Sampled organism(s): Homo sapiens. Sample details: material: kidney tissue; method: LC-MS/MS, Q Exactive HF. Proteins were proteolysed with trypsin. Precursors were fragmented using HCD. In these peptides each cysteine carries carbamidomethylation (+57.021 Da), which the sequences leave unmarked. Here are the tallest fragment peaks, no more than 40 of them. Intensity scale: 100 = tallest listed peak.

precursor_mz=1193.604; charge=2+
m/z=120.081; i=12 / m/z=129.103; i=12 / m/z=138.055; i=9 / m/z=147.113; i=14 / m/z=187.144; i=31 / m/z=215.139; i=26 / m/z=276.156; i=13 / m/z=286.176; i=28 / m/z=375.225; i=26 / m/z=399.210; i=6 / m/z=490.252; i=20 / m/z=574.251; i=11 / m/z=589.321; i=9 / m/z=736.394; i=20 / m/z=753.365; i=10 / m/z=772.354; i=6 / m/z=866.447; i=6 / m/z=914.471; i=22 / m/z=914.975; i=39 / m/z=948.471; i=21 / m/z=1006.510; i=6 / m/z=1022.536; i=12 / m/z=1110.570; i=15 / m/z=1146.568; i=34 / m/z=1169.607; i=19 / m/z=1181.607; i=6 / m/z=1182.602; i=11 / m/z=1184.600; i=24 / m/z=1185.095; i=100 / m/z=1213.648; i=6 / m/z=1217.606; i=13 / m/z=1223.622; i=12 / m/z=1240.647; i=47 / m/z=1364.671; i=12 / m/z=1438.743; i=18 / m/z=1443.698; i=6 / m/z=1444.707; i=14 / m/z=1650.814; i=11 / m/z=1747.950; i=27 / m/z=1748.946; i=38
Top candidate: QRNPQELGVFAPTPDFVDVEK, confident
Modified residues: none; Calculated mass: 2385.1965 Da; Matched intensity: 63%; Bonds covered: 13 of 20; Measured neutral mass: 2385.193 Da; Order taken from the database: Q1-N3, P4-E6, G8-V9, P12-T13, P14-D15
Matched peaks: [(147.113, "y1"), (276.156, "y2"), (375.225, "y3"), (490.252, "y4"), (589.321, "y5"), (736.394, "y6"), (948.471, "y8"), (1146.568, "y10"), (1217.606, "y11"), (1364.671, "y12"), (399.210, "b3"), (753.365, "b6"), (866.447, "b7"), (1022.536, "b9"), (1169.607, "b10"), (1240.647, "b11"), (1438.743, "b13"), (1650.814, "b15"), (129.103, "y1-H2O"), (1223.622, "b11-NH3"), (1184.600, "p-H2O++"), (1185.095, "p-NH3++"), (574.251, "internal PDFVD"), (120.081, "imm F")]